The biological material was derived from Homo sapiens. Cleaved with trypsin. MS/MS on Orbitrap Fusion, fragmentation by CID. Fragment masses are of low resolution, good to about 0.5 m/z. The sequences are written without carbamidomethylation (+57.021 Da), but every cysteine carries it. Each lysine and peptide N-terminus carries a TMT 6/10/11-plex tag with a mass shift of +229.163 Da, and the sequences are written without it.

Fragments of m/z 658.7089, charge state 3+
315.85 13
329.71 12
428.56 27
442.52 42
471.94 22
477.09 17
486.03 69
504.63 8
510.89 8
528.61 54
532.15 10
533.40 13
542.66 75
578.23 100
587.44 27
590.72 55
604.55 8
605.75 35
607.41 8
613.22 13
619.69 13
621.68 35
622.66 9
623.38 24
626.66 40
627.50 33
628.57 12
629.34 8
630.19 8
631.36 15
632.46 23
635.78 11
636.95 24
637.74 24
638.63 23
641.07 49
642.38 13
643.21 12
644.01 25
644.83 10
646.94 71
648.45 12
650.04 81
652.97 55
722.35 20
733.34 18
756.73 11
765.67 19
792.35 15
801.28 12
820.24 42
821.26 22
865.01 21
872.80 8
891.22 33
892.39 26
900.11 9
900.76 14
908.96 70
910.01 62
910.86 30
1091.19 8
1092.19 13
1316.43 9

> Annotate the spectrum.
y5 532.15
y7 733.34
y8 820.24
y9 891.22
y13 1316.43
b1 587.44
b2(2+) 329.71
b4(2+) 442.52
b5(2+) 486.03
b6(2+) 542.66
b7(2+) 578.23
b8(2+) 621.68
b10(2+) 722.35
b11(2+) 765.67
b12(2+) 801.28
b13(2+) 865.01
b14(2+) 900.76
parent-18(3+) 652.97
y8 iso1 821.26

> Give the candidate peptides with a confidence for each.
#1 KAPQSLASSNSAQAR | 0.99

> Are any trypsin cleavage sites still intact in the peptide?
1 (after K1).

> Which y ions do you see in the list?
y5, y7, y8, y9 and y13.

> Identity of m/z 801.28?
m/z 801.28 = b12(2+); the first 12 residues (KAPQSLASSNSA), charge 2+.